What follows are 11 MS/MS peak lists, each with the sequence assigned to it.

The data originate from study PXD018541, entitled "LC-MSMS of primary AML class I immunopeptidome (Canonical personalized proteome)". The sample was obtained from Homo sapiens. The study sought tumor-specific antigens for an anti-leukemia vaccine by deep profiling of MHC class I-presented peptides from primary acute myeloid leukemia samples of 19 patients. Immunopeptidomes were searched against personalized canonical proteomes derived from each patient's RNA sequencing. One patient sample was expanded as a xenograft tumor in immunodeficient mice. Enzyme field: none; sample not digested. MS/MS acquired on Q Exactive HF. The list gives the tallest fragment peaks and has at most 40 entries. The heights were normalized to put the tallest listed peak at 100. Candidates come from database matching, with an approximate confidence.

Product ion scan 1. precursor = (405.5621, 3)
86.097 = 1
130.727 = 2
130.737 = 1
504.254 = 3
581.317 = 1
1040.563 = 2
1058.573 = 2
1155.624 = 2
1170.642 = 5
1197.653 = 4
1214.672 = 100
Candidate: RRSPTLGASNR
Confidence: 90%
Not ruled out: none found
Peak assignments:
86.097 = 1 Imm-L/I
130.727 = 2 n/a
130.737 = 1 n/a
504.254 = 3 y5
581.317 = 1 b5-NH3
1040.563 = 2 b10
1058.573 = 2 y10
1155.624 = 2 n/a
1170.642 = 5 n/a
1197.653 = 4 n/a
1214.672 = 100 parent

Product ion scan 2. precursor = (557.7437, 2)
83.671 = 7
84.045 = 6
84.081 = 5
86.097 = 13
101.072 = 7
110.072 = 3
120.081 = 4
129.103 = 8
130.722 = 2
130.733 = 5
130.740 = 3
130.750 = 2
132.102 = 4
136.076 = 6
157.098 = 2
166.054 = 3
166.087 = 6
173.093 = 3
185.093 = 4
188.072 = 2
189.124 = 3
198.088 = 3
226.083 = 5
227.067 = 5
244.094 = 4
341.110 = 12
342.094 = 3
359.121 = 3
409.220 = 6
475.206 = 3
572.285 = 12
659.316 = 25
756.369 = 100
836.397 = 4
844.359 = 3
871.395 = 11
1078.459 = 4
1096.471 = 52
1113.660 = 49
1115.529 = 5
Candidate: QDDPSYRSF
Confidence: 99%
Not ruled out: none found
Peak assignments:
83.671 = 7 n/a
84.045 = 6 Imm-Q-NH3
84.081 = 5 n/a
86.097 = 13 n/a
101.072 = 7 a1
110.072 = 3 n/a
120.081 = 4 Imm-F
129.103 = 8 n/a
130.722 = 2 n/a
130.733 = 5 n/a
130.740 = 3 n/a
130.750 = 2 n/a
132.102 = 4 n/a
136.076 = 6 Imm-Y
157.098 = 2 internal-PS-CO
166.054 = 3 n/a
166.087 = 6 y1
173.093 = 3 n/a
185.093 = 4 internal-PS
188.072 = 2 n/a
189.124 = 3 n/a
198.088 = 3 n/a
226.083 = 5 b2-H2O
227.067 = 5 b2-NH3
244.094 = 4 b2
341.110 = 12 b3-H2O
342.094 = 3 b3-NH3
359.121 = 3 b3
409.220 = 6 y3
475.206 = 3 b8 2+
572.285 = 12 y4
659.316 = 25 y5
756.369 = 100 y6
836.397 = 4 n/a
844.359 = 3 b7-H2O
871.395 = 11 y7
1078.459 = 4 n/a
1096.471 = 52 n/a
1113.660 = 49 n/a
1115.529 = 5 n/a

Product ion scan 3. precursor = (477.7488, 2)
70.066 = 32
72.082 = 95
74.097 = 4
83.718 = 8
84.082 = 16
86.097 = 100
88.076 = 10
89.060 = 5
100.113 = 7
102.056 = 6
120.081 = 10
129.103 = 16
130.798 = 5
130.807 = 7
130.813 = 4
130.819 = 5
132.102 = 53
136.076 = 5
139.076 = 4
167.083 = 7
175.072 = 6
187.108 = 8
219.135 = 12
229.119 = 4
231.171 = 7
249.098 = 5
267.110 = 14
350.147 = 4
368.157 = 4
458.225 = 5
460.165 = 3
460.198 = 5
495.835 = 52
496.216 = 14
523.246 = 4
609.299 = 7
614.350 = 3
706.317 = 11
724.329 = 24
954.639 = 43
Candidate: EHTGAIDVL
Confidence: 99%
Not ruled out: none found
Peak assignments:
70.066 = 32 n/a
72.082 = 95 Imm-V
74.097 = 4 n/a
83.718 = 8 n/a
84.082 = 16 n/a
86.097 = 100 Imm-L/I
88.076 = 10 n/a
89.060 = 5 n/a
100.113 = 7 n/a
102.056 = 6 a1
120.081 = 10 n/a
129.103 = 16 n/a
130.798 = 5 n/a
130.807 = 7 n/a
130.813 = 4 n/a
130.819 = 5 n/a
132.102 = 53 y1
136.076 = 5 n/a
139.076 = 4 n/a
167.083 = 7 n/a
175.072 = 6 n/a
187.108 = 8 n/a
219.135 = 12 n/a
229.119 = 4 internal-ID
231.171 = 7 y2
249.098 = 5 b2-H2O
267.110 = 14 b2
350.147 = 4 b3-H2O
368.157 = 4 b3
458.225 = 5 n/a
460.165 = 3 n/a
460.198 = 5 n/a
495.835 = 52 n/a
496.216 = 14 b5
523.246 = 4 n/a
609.299 = 7 b6
614.350 = 3 n/a
706.317 = 11 b7-H2O
724.329 = 24 b7
954.639 = 43 n/a

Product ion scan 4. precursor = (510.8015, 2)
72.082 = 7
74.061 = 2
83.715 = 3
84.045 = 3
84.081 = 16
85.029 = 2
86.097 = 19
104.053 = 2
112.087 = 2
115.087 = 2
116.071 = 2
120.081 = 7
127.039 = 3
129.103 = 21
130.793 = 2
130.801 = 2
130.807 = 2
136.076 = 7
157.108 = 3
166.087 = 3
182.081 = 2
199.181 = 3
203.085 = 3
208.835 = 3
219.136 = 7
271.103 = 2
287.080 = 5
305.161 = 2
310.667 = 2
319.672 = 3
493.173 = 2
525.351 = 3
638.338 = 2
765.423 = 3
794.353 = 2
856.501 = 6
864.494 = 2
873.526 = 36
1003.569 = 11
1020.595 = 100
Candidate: RVAVVSSRF
Confidence: 90%
Not ruled out: none found
Peak assignments:
72.082 = 7 Imm-V
74.061 = 2 n/a
83.715 = 3 n/a
84.045 = 3 n/a
84.081 = 16 n/a
85.029 = 2 n/a
86.097 = 19 n/a
104.053 = 2 n/a
112.087 = 2 Imm-R-NH3
115.087 = 2 n/a
116.071 = 2 n/a
120.081 = 7 Imm-F
127.039 = 3 n/a
129.103 = 21 n/a
130.793 = 2 n/a
130.801 = 2 n/a
130.807 = 2 n/a
136.076 = 7 n/a
157.108 = 3 n/a
166.087 = 3 y1
182.081 = 2 n/a
199.181 = 3 n/a
203.085 = 3 n/a
208.835 = 3 n/a
219.136 = 7 n/a
271.103 = 2 n/a
287.080 = 5 n/a
305.161 = 2 y2-NH3
310.667 = 2 n/a
319.672 = 3 n/a
493.173 = 2 n/a
525.351 = 3 b5
638.338 = 2 n/a
765.423 = 3 y7
794.353 = 2 n/a
856.501 = 6 n/a
864.494 = 2 y8
873.526 = 36 n/a
1003.569 = 11 n/a
1020.595 = 100 parent

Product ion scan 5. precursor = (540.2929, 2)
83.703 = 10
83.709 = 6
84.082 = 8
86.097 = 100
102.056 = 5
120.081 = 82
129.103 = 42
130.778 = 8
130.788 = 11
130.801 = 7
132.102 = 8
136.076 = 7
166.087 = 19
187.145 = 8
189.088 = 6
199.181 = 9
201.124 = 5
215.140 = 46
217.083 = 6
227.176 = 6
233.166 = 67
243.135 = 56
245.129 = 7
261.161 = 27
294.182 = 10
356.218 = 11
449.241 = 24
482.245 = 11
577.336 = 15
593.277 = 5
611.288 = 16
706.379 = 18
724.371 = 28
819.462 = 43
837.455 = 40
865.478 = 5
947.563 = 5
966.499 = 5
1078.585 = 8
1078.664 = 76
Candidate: LEIIEGMKF
Confidence: 99%
Not ruled out: none found
Peak assignments:
83.703 = 10 n/a
83.709 = 6 n/a
84.082 = 8 Imm-K-NH3
86.097 = 100 Imm-L/I
102.056 = 5 Imm-E
120.081 = 82 Imm-F
129.103 = 42 n/a
130.778 = 8 n/a
130.788 = 11 n/a
130.801 = 7 n/a
132.102 = 8 n/a
136.076 = 7 n/a
166.087 = 19 y1
187.145 = 8 n/a
189.088 = 6 n/a
199.181 = 9 internal-II-CO
201.124 = 5 n/a
215.140 = 46 a2
217.083 = 6 n/a
227.176 = 6 internal-II
233.166 = 67 n/a
243.135 = 56 b2
245.129 = 7 n/a
261.161 = 27 n/a
294.182 = 10 y2
356.218 = 11 b3
449.241 = 24 b8-NH3 2+
482.245 = 11 y4
577.336 = 15 n/a
593.277 = 5 y5-H2O
611.288 = 16 y5
706.379 = 18 n/a
724.371 = 28 y6
819.462 = 43 n/a
837.455 = 40 y7
865.478 = 5 n/a
947.563 = 5 n/a
966.499 = 5 y8
1078.585 = 8 n/a
1078.664 = 76 n/a

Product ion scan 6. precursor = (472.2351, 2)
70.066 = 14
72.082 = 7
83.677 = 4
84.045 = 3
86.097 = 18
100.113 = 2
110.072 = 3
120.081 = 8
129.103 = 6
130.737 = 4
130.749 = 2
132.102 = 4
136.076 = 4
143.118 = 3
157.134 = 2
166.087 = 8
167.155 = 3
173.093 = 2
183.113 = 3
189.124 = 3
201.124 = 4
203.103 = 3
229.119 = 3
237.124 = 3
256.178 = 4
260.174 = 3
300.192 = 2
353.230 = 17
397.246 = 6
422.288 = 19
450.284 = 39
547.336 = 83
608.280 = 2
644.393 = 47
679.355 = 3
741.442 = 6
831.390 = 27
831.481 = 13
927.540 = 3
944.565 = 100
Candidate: AEAHQAVAF
Confidence: 90%
Not ruled out: none found
Peak assignments:
70.066 = 14 n/a
72.082 = 7 Imm-V
83.677 = 4 n/a
84.045 = 3 Imm-E-H2O
86.097 = 18 n/a
100.113 = 2 n/a
110.072 = 3 Imm-H
120.081 = 8 Imm-F
129.103 = 6 n/a
130.737 = 4 n/a
130.749 = 2 n/a
132.102 = 4 n/a
136.076 = 4 n/a
143.118 = 3 n/a
157.134 = 2 n/a
166.087 = 8 y1
167.155 = 3 n/a
173.093 = 2 a2
183.113 = 3 n/a
189.124 = 3 n/a
201.124 = 4 n/a
203.103 = 3 n/a
229.119 = 3 n/a
237.124 = 3 y2
256.178 = 4 n/a
260.174 = 3 n/a
300.192 = 2 n/a
353.230 = 17 n/a
397.246 = 6 n/a
422.288 = 19 n/a
450.284 = 39 n/a
547.336 = 83 n/a
608.280 = 2 b6
644.393 = 47 n/a
679.355 = 3 n/a
741.442 = 6 n/a
831.390 = 27 n/a
831.481 = 13 n/a
927.540 = 3 n/a
944.565 = 100 n/a

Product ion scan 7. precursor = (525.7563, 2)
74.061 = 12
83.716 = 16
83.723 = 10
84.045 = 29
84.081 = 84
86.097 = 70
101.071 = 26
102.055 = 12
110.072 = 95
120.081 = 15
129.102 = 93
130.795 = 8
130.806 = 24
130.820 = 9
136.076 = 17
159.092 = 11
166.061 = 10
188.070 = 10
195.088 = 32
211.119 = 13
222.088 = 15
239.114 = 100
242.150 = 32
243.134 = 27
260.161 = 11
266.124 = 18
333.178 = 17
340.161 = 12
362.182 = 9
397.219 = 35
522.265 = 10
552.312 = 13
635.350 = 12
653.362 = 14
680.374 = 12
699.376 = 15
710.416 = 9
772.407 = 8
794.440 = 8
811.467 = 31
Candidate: THTLSLTDY
Confidence: 90%
Not ruled out: none found
Peak assignments:
74.061 = 12 a1
83.716 = 16 n/a
83.723 = 10 n/a
84.045 = 29 n/a
84.081 = 84 n/a
86.097 = 70 Imm-L/I
101.071 = 26 n/a
102.055 = 12 n/a
110.072 = 95 Imm-H
120.081 = 15 n/a
129.102 = 93 n/a
130.795 = 8 n/a
130.806 = 24 n/a
130.820 = 9 n/a
136.076 = 17 Imm-Y
159.092 = 11 n/a
166.061 = 10 n/a
188.070 = 10 n/a
195.088 = 32 n/a
211.119 = 13 a2
222.088 = 15 n/a
239.114 = 100 b2
242.150 = 32 n/a
243.134 = 27 n/a
260.161 = 11 n/a
266.124 = 18 n/a
333.178 = 17 n/a
340.161 = 12 b3
362.182 = 9 n/a
397.219 = 35 n/a
522.265 = 10 b5-H2O
552.312 = 13 n/a
635.350 = 12 b6-H2O
653.362 = 14 b6
680.374 = 12 n/a
699.376 = 15 n/a
710.416 = 9 n/a
772.407 = 8 n/a
794.440 = 8 n/a
811.467 = 31 n/a

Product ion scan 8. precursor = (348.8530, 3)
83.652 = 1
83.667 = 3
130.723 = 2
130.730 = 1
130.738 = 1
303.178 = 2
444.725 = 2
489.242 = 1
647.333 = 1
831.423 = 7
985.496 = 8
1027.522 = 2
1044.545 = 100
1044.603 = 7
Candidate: WRGRADGAR
Confidence: 90%
Not ruled out: none found
Peak assignments:
83.652 = 1 n/a
83.667 = 3 n/a
130.723 = 2 n/a
130.730 = 1 n/a
130.738 = 1 n/a
303.178 = 2 y3
444.725 = 2 n/a
489.242 = 1 y5
647.333 = 1 n/a
831.423 = 7 n/a
985.496 = 8 n/a
1027.522 = 2 n/a
1044.545 = 100 parent
1044.603 = 7 n/a

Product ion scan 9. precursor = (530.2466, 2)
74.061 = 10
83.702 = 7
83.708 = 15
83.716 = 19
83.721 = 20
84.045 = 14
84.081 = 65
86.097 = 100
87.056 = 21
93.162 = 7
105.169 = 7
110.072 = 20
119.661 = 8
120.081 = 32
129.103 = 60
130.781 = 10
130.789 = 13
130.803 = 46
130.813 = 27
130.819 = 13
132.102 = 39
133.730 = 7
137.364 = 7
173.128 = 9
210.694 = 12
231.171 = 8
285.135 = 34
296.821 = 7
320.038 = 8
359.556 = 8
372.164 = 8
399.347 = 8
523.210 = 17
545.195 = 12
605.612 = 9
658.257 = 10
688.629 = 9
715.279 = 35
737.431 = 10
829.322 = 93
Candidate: FHSNDGGNVL
Confidence: 99%
Not ruled out: none found
Peak assignments:
74.061 = 10 n/a
83.702 = 7 n/a
83.708 = 15 n/a
83.716 = 19 n/a
83.721 = 20 n/a
84.045 = 14 n/a
84.081 = 65 n/a
86.097 = 100 Imm-L/I
87.056 = 21 Imm-N
93.162 = 7 n/a
105.169 = 7 n/a
110.072 = 20 Imm-H
119.661 = 8 n/a
120.081 = 32 Imm-F
129.103 = 60 n/a
130.781 = 10 n/a
130.789 = 13 n/a
130.803 = 46 n/a
130.813 = 27 n/a
130.819 = 13 n/a
132.102 = 39 y1
133.730 = 7 n/a
137.364 = 7 n/a
173.128 = 9 n/a
210.694 = 12 n/a
231.171 = 8 y2
285.135 = 34 b2
296.821 = 7 n/a
320.038 = 8 n/a
359.556 = 8 n/a
372.164 = 8 b3
399.347 = 8 n/a
523.210 = 17 n/a
545.195 = 12 n/a
605.612 = 9 n/a
658.257 = 10 b6
688.629 = 9 n/a
715.279 = 35 b7
737.431 = 10 n/a
829.322 = 93 b8

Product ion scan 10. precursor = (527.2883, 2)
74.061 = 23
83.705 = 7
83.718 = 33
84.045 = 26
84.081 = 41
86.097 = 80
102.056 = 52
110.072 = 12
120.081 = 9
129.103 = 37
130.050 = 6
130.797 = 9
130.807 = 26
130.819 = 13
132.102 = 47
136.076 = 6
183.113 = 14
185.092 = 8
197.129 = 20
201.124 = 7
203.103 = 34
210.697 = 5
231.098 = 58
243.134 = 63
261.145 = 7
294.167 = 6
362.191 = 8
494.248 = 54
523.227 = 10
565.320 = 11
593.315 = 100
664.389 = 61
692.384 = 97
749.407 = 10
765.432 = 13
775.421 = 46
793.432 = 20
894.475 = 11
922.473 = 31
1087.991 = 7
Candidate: RHAEVVTEL
Confidence: 99%
Not ruled out: none found
Peak assignments:
74.061 = 23 Imm-T
83.705 = 7 n/a
83.718 = 33 n/a
84.045 = 26 Imm-E-H2O
84.081 = 41 n/a
86.097 = 80 Imm-L/I
102.056 = 52 Imm-E
110.072 = 12 Imm-H
120.081 = 9 n/a
129.103 = 37 n/a
130.050 = 6 n/a
130.797 = 9 n/a
130.807 = 26 n/a
130.819 = 13 n/a
132.102 = 47 y1
136.076 = 6 n/a
183.113 = 14 internal-VT-H2O
185.092 = 8 n/a
197.129 = 20 n/a
201.124 = 7 internal-VT
203.103 = 34 internal-TE-CO
210.697 = 5 n/a
231.098 = 58 internal-TE
243.134 = 63 y2-H2O
261.145 = 7 y2
294.167 = 6 b2
362.191 = 8 y3
494.248 = 54 b4
523.227 = 10 n/a
565.320 = 11 a5
593.315 = 100 b5
664.389 = 61 a6
692.384 = 97 b6
749.407 = 10 n/a
765.432 = 13 a7
775.421 = 46 b7-H2O
793.432 = 20 b7
894.475 = 11 a8
922.473 = 31 b8
1087.991 = 7 n/a

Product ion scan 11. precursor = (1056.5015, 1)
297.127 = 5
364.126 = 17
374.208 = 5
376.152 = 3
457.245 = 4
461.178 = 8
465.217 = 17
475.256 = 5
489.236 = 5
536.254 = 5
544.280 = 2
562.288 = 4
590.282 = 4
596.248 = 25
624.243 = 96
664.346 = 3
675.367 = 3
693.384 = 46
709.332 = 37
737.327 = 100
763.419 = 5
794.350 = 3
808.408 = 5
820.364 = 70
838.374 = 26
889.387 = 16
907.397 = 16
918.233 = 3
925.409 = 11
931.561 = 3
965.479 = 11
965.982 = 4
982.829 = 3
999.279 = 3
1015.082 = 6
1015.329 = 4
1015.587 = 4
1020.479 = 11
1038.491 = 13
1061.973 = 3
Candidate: [Gln->pyro-Glu]-QHDPYITSI
Confidence: 99%
Not ruled out: none found
Peak assignments:
297.127 = 5 n/a
364.126 = 17 b3
374.208 = 5 internal-PYI
376.152 = 3 internal-DPY
457.245 = 4 n/a
461.178 = 8 b4
465.217 = 17 n/a
475.256 = 5 internal-PYIT
489.236 = 5 internal-DPYI
536.254 = 5 n/a
544.280 = 2 n/a
562.288 = 4 internal-PYITS
590.282 = 4 n/a
596.248 = 25 a5
624.243 = 96 b5
664.346 = 3 n/a
675.367 = 3 y6-H2O
693.384 = 46 y6
709.332 = 37 a6
737.327 = 100 b6
763.419 = 5 n/a
794.350 = 3 n/a
808.408 = 5 y7
820.364 = 70 b7-H2O
838.374 = 26 b7
889.387 = 16 n/a
907.397 = 16 b8-H2O
918.233 = 3 n/a
925.409 = 11 b8
931.561 = 3 n/a
965.479 = 11 n/a
965.982 = 4 n/a
982.829 = 3 n/a
999.279 = 3 n/a
1015.082 = 6 n/a
1015.329 = 4 n/a
1015.587 = 4 n/a
1020.479 = 11 n/a
1038.491 = 13 parent-H2O
1061.973 = 3 n/a